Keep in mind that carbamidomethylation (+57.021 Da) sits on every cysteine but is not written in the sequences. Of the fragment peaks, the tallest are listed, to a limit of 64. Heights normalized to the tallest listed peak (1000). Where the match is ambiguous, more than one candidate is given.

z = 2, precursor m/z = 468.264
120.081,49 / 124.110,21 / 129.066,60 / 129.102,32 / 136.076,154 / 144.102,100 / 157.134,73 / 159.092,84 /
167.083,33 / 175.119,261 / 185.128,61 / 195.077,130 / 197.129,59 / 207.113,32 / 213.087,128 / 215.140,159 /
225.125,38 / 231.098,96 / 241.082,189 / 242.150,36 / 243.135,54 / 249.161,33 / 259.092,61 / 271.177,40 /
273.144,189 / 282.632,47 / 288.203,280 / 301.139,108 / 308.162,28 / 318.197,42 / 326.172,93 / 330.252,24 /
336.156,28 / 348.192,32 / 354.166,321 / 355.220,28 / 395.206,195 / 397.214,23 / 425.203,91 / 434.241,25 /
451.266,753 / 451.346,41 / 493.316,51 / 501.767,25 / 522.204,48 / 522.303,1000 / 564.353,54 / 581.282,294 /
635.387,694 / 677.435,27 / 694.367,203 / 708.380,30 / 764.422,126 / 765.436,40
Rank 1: EEILYLR (possible); alternatively EELLYLR (possible)
Precursor neutral mass: 934.513 Da
Ions assigned under the best match: 136.08 is Y immonium, 175.12 is y1, 231.10 is a2, 241.08 is b2-18, 259.09 is b2, 271.18 is y2-17, 288.20 is y2, 354.17 is b3-18, 434.24 is y3-17, 451.27 is y3, 564.35 is y4, 677.44 is y5

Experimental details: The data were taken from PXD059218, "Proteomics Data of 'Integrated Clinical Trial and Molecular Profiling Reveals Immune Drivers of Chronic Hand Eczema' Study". Organism of origin: Homo sapiens. The sample: material: skin. Proteins were proteolysed with trypsin. These are HCD spectra acquired on Orbitrap Exploris 480.